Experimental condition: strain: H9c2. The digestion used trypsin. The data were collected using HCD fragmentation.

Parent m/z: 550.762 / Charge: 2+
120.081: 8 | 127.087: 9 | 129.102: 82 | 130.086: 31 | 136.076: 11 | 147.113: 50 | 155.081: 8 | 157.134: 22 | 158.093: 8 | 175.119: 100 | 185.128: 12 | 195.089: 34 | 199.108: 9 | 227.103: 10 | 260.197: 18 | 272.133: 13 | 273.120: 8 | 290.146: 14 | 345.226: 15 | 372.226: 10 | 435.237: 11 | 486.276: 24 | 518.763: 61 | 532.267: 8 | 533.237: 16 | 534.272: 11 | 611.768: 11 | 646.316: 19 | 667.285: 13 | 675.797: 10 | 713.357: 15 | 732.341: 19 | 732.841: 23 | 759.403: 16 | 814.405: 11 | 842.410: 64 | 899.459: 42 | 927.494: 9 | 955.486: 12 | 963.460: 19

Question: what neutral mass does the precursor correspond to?
1099.509 Da, found by subtracting 1.00728 from the m/z and multiplying the difference by 2.

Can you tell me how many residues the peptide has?
Its length is 10 residues.

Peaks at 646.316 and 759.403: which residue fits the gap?
For a gap of 113.087, the match is leucine or isoleucine (L/I), with residue mass 113.084.

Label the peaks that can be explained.
- 175.119: y1
- 518.763: prec-64^2+
- 899.459: y9-64
- 195.089: b2
- 646.316: y6
- 963.460: y9
- 759.403: y7
- 345.226: y3
- 158.093: y1-17

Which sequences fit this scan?
HGM(+15.99)IGEDVAR [99%]

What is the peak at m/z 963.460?
The peak at m/z 963.460 belongs to y9, i.e. the last 9 residues (GMIGEDVAR), charge 1+.